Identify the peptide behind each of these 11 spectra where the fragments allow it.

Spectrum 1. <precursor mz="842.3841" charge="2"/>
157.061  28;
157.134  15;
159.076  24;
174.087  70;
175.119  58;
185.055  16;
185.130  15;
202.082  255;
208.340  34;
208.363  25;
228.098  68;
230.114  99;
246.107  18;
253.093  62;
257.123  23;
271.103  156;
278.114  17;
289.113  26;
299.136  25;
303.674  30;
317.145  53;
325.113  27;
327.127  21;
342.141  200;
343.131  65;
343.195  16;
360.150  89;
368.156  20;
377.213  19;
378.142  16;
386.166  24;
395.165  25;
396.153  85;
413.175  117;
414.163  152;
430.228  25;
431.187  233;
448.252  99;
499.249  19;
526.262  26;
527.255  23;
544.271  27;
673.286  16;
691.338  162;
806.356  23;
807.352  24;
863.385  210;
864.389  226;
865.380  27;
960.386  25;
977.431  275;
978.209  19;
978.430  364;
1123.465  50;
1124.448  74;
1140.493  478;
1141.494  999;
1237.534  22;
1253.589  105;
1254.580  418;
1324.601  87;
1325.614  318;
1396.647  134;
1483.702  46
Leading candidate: unassigned

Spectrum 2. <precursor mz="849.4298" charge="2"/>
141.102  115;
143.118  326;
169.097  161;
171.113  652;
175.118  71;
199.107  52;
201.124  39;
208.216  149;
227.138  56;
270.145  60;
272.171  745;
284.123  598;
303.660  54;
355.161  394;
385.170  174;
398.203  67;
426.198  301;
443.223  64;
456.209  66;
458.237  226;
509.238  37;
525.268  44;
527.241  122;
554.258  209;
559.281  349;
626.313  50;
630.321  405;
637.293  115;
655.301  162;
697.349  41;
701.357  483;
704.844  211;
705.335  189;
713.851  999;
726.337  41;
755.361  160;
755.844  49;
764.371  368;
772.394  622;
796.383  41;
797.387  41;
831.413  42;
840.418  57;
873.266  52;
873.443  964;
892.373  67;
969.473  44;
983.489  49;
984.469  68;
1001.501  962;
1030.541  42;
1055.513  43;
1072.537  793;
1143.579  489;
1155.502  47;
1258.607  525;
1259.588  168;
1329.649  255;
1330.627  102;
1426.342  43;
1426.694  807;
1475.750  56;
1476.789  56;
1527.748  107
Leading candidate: no confident match

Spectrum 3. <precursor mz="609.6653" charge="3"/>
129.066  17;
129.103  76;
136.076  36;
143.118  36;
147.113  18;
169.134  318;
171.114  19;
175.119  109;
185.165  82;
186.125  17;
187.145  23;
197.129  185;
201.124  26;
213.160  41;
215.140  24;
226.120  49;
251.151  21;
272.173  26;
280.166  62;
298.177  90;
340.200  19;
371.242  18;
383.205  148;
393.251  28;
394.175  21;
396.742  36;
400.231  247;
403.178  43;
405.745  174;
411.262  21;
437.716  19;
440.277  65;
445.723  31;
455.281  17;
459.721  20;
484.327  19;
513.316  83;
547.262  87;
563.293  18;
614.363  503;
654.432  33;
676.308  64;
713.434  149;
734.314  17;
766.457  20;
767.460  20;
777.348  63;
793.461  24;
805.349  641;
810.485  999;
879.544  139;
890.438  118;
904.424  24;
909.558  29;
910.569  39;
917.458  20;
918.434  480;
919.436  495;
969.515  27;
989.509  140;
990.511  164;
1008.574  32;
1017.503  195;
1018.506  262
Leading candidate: unknown

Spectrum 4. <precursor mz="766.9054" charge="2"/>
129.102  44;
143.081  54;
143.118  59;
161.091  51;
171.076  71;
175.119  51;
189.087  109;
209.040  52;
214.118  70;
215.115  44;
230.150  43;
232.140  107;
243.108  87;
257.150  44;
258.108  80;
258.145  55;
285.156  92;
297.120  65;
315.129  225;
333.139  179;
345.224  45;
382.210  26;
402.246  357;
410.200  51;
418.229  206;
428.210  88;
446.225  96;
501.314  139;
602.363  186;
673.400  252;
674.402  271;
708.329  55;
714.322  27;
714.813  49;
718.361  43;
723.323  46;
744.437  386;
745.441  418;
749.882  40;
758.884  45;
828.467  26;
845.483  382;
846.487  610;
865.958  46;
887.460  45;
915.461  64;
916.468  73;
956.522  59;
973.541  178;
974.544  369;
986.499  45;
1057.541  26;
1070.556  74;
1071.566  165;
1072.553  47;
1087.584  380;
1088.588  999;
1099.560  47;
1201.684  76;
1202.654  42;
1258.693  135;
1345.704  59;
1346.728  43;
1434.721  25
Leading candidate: unidentified

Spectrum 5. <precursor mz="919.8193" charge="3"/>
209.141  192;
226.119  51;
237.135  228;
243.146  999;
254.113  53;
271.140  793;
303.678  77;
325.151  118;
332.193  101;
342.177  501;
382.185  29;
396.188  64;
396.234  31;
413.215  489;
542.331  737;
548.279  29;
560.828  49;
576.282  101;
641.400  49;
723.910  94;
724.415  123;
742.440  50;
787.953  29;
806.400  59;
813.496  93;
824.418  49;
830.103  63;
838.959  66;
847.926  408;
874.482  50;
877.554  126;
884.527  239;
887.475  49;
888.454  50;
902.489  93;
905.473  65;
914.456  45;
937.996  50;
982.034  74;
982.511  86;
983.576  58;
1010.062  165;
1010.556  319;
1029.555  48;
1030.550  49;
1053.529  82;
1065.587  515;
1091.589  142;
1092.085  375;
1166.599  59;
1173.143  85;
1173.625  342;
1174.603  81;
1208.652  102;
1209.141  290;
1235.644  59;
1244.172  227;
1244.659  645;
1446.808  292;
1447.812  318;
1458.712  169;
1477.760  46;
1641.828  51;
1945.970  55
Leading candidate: not identified

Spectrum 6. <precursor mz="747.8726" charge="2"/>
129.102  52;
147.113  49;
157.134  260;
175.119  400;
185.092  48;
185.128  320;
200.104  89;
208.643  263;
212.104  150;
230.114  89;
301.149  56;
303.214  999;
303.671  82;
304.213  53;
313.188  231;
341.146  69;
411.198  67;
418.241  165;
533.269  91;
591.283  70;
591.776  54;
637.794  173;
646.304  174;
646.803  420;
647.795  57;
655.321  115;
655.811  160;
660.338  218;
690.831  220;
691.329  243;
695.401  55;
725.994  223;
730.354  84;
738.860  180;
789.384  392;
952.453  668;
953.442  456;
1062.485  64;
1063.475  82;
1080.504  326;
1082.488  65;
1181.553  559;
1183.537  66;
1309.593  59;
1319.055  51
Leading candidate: unassigned

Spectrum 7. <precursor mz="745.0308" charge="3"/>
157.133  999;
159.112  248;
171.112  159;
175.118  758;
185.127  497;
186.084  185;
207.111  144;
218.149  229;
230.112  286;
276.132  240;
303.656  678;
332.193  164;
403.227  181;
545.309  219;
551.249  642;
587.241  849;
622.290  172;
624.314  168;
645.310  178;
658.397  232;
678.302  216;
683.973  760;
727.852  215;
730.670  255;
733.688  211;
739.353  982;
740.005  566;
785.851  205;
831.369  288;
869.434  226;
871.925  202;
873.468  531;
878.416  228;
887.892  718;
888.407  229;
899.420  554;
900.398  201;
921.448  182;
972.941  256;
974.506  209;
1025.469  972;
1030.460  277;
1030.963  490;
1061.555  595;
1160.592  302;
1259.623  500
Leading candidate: no confident match

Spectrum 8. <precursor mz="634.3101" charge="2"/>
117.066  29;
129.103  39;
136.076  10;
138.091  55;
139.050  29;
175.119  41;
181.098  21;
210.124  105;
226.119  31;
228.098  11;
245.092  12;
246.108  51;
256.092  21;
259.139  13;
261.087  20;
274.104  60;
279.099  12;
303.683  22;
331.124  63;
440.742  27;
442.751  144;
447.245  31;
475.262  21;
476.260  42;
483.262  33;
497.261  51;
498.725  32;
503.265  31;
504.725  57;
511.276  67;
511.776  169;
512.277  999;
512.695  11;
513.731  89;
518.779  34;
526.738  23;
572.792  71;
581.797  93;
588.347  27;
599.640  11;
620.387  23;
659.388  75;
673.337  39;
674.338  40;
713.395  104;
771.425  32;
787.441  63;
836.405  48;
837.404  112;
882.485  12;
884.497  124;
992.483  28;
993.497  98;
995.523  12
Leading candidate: no reliable match

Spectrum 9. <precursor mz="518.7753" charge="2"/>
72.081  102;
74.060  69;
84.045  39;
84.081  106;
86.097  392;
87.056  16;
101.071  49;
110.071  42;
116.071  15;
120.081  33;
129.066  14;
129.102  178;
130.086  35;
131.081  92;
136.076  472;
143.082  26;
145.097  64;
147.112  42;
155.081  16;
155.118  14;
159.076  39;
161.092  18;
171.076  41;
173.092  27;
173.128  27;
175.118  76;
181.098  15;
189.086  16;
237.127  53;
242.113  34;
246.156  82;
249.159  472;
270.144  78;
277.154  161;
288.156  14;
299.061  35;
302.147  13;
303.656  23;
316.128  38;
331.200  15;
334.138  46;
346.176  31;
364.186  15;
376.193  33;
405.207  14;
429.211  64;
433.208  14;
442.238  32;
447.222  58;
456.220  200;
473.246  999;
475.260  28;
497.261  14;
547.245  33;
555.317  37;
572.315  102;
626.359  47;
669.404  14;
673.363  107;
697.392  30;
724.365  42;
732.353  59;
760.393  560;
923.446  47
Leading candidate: LYQTGDLAR - unlikely
Peak annotations:
imm(T) 74.060
imm(Q-NH3) 84.045
imm(L/I) 86.097
imm(Q) 101.071
imm(Y) 136.076
y1 175.118
y2 246.156
a2 249.159
b2 277.154
b3 405.207
y7 760.393
y8 923.446

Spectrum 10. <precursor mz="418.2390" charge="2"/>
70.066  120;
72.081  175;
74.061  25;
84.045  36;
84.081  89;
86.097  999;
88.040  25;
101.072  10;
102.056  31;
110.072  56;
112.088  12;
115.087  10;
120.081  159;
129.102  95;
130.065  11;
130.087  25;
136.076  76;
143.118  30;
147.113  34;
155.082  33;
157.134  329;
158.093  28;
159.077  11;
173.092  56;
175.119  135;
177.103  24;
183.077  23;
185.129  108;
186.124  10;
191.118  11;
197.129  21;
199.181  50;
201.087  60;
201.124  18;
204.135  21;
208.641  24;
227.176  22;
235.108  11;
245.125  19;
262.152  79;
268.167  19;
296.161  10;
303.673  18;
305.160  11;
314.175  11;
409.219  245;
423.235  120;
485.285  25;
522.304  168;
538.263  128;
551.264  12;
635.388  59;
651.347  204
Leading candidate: unidentified

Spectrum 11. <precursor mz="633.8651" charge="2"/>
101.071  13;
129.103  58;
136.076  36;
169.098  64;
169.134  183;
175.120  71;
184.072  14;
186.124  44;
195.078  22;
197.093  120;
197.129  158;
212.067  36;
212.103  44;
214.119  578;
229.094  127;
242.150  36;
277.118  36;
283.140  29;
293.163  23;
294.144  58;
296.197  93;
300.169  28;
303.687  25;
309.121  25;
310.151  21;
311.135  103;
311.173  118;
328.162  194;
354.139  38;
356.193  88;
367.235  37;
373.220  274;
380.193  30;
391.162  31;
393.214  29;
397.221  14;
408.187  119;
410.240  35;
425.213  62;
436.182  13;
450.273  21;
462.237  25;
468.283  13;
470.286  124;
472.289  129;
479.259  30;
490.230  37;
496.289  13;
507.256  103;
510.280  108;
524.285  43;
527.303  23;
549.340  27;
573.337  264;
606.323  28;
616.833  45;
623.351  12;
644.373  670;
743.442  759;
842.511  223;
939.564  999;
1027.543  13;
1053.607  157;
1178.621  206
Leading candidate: QALPGGVAIDIGR - possible
Peak annotations:
a1 101.071
y1 175.120
internal PGG 212.103
internal GGV 214.119
internal PGGV 311.173
b4-NH3 393.214
b4 410.240
a6 496.289
b6-NH3 507.256
b6 524.285
y5 573.337
b7-NH3 606.323
b7 623.351
y6 644.373
y7 743.442

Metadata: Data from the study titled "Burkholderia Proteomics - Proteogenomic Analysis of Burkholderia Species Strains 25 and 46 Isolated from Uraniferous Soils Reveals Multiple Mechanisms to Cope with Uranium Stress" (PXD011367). The specimen is from Burkholderia sp. H5.7(2011). Conditions of this sample: strain: SRS-46; genome: SAMN08567954; material: cells; treatment: uranyl nitrate; dose: 1000 µM uranium; time: 1 day; medium: 4 M medium with 0.04% yeast extract. The peptides result from digestion with trypsin. Recorded on Q Exactive.